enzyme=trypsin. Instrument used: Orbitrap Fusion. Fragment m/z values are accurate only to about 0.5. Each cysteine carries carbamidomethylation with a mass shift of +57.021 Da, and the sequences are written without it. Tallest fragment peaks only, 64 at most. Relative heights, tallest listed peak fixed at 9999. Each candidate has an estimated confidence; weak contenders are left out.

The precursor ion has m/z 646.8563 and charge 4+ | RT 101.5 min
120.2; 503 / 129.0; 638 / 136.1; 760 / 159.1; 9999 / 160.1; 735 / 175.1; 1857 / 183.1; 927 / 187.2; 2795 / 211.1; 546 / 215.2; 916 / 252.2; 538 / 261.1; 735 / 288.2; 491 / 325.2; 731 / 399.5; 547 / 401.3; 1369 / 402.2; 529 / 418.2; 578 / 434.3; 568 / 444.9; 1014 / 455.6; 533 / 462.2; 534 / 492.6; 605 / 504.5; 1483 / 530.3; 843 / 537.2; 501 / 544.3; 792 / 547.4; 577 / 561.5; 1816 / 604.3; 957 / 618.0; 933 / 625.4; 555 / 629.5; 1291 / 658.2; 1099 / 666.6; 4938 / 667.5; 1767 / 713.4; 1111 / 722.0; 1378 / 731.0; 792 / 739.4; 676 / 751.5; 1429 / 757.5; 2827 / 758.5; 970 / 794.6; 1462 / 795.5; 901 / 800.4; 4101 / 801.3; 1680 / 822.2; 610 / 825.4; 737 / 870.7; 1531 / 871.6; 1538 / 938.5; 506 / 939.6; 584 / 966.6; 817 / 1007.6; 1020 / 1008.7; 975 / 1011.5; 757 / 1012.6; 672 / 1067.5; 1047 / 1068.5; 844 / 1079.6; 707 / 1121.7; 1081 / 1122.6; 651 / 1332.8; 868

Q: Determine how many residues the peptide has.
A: 21 residues.

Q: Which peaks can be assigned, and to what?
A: 120.2 (immonium F); 136.1 (immonium Y); 159.1 (a2); 175.1 (y1); 187.2 (b2); 288.2 (y2); 401.3 (y3); 402.2 (y3 13C); 444.9 (y11 3+); 504.5 (y8 2+); 530.3 (y4); 561.5 (y9 2+); 604.3 (b5); 618.0 (y10 2+); 629.5 (y5); 666.6 (y11 2+); 713.4 (y17 3+); 722.0 (y12-H2O 2+); 731.0 (y12 2+); 751.5 (b6); 757.5 (y6); 758.5 (y6 13C); 800.4 (y19 3+); 870.7 (y7); 1007.6 (y8); 1011.5 (b8); 1121.7 (y9); 1122.6 (y9 13C); 1332.8 (b11-H2O)

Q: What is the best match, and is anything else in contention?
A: SVFNRFPYLEPLNHLQVELLR
Probability correct: 0.99

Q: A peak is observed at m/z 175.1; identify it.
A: The ion observed at m/z 175.1 is y1. It represents the last residue (R), charge 1+.

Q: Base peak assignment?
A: It is a2 at m/z 159.1: the first 2 residues (SV), charge 1+, minus CO.